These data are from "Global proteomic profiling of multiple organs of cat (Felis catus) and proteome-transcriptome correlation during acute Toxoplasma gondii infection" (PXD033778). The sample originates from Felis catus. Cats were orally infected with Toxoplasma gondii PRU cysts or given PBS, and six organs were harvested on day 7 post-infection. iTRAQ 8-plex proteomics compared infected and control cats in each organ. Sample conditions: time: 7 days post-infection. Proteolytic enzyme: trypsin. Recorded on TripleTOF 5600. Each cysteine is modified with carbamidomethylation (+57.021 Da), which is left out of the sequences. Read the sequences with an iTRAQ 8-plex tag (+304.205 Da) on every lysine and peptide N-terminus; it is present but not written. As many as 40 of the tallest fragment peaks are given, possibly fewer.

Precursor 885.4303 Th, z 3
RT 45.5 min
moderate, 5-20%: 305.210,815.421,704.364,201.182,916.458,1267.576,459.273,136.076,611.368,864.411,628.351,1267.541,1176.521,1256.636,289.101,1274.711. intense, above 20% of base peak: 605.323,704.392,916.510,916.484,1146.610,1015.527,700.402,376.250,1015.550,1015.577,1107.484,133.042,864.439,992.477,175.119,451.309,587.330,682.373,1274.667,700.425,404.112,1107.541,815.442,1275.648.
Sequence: AGGDVCQDCIQMVTDIQNAVR
Assignment confidence: 0.99
Competing matches: none
PTMs: only the fixed ones | Formula: C100[13C]7H180N33[15N]O38S3 | Backbone bonds with an ion: 16 of 20 | Organism: Felis catus | Precursor neutral mass: 2653.269 Da | Order taken from the database: G2-D4, N18-V20
Identified fragments: 605.323: b4; 704.392: b5; 916.484: y8; 1146.610: y10; 700.402: y6; 376.250: b1; 1015.550: y9; 1107.484: b8; 133.042: immonium C(cam); 992.477: b7; 175.119: y1; 587.330: y5; 1274.667: y11; 815.442: y7; 459.273: y4; 864.411: b6; 1267.541: b9; 1256.636: y11-H2O